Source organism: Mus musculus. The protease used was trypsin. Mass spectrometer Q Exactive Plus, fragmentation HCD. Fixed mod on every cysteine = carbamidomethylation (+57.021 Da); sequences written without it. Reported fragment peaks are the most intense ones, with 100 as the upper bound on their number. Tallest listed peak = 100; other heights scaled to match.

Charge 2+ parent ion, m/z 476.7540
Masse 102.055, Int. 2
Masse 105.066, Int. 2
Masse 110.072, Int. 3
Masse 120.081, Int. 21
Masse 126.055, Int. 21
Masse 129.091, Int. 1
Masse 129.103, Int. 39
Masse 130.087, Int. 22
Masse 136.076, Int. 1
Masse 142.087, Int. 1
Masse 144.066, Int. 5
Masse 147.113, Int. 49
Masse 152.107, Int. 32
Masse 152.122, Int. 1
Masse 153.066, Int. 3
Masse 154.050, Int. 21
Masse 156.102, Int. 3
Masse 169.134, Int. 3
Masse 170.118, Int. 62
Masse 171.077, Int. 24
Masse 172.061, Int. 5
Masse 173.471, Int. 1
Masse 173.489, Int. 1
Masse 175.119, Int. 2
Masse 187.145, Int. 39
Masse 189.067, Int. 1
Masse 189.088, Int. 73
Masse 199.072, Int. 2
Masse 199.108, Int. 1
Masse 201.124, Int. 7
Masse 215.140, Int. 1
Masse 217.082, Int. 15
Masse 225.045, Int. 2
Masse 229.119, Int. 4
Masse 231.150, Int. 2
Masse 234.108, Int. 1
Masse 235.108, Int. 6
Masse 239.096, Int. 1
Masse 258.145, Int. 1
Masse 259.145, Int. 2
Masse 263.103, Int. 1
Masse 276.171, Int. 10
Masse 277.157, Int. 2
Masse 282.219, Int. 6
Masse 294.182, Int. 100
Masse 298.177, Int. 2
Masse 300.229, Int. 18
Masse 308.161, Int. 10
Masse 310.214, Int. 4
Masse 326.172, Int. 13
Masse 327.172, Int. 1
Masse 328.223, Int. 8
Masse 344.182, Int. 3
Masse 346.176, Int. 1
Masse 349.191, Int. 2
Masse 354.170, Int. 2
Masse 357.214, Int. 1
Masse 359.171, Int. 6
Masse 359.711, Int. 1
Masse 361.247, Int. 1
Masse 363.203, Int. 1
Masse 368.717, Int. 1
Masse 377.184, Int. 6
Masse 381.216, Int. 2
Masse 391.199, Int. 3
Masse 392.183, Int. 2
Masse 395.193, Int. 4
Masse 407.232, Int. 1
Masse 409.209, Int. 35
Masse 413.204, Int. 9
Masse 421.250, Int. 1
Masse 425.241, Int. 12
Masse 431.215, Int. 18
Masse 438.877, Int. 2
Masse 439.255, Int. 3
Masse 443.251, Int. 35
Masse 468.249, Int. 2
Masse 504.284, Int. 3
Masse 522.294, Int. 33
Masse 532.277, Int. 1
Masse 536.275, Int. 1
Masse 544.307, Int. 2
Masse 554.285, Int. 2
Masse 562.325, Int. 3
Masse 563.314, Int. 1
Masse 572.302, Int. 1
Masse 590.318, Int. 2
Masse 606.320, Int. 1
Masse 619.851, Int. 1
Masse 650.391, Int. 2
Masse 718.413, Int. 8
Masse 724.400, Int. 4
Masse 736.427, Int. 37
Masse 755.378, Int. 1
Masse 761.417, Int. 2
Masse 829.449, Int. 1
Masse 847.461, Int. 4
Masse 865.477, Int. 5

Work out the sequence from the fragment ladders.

With a charge of 2+, the precursor at m/z 476.7540 amounts to 951.493 Da as a neutral molecule.

y series, C-terminal residue first, counted from water plus a proton (19.018):
y1 147.113: +128.095 = K
y2 294.182: +147.069 = F
y3 409.209: +115.027 = D
y4 522.294: +113.085 = L/I
y 736.427: +214.133 = possibly L/I + T
y 865.477: +129.050 = E
Beyond the last y ion, up to the whole peptide (MH+): 87.02 = S

b series (read from the N-terminus; start 1.007, a proton):
b2 217.082: +216.075 = possibly D + T, or E + S
b 431.215: +214.133 = possibly L/I + T

That gives SE<214.133>LDFK; these steps do not settle the rest. Any L could be I.

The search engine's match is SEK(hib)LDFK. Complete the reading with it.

214.133: K(hib), 214.132 by calculation
Whole peptide: calculated 951.491 Da, measured 951.493.

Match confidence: 90%
Ion assignments:
y1: 147.11
y2: 294.18
y3: 409.21
y4: 522.29
y5: 736.43
y5++: 368.72
y6: 865.48
b2: 217.08
b3: 431.22
y1-H2O: 129.10
y1-NH3: 130.09
y2-H2O: 276.17
y2-NH3: 277.16
y3-H2O: 391.20
y3-NH3: 392.18
y4-H2O: 504.28
y5-H2O: 718.41
y5-H2O++: 359.71
y6-H2O: 847.46
b2-H2O: 199.07
b3-H2O: 413.20
a2: 189.09
int LD-CO: 201.12
int LD: 229.12
int DF-CO: 235.11
int DF: 263.10
int K(hib)L-CO: 300.23
int EK(hib)-H2O: 326.17
int K(hib)L: 328.22
int EK(hib): 344.18
int K(hib)LD: 443.25
int K(hib)LDF: 590.32
immonium E: 102.06
immonium F: 120.08